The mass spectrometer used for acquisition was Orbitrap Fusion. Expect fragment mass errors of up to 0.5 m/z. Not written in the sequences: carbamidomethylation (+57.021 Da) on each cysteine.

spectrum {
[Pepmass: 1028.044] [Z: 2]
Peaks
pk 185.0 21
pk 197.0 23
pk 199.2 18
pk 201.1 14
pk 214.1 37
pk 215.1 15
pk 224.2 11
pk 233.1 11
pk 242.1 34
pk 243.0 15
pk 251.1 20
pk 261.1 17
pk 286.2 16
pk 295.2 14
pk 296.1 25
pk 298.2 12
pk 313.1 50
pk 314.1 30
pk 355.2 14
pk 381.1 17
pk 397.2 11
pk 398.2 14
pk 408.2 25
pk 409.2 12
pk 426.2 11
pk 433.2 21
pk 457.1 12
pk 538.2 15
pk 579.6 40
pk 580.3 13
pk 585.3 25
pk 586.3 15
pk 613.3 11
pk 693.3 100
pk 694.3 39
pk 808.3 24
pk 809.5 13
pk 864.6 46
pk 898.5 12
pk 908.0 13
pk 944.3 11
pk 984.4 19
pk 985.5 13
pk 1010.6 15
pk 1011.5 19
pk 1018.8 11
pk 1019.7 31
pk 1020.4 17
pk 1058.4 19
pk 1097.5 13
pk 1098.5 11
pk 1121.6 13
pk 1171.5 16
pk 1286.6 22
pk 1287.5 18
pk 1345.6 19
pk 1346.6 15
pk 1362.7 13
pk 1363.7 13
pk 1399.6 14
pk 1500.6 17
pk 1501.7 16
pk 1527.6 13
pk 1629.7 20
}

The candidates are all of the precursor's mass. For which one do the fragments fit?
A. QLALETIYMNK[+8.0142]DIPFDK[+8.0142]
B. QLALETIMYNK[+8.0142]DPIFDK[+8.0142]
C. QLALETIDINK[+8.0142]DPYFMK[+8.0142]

C, that is, QLALETIDINK[+8.0142]DPYFMK[+8.0142]. Matched b and y ions: 8 for A, 8 for B and 17 for C.

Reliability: firm, 99%
Labelled peaks: 286.2: y2; 433.2: y3; 693.3: y5; 808.3: y6; 944.3: y7; 1058.4: y8; 1171.5: y9; 1286.6: y10; 1399.6: y11; 1500.6: y12; 1629.7: y13; 242.1: b2; 313.1: b3; 426.2: b4; 1362.7: b12; 224.2: b2-H2O; 295.2: b3-H2O; 296.1: b3-NH3; 408.2: b4-H2O; 538.2: b5-NH3; 1345.6: b12-NH3; 214.1: a2; 398.2: a4; 694.3: y5 isotope; 809.5: y6 isotope; 1287.5: y10 isotope; 1346.6: b12-NH3 isotope; 1363.7: b12 isotope; 1501.7: y12 isotope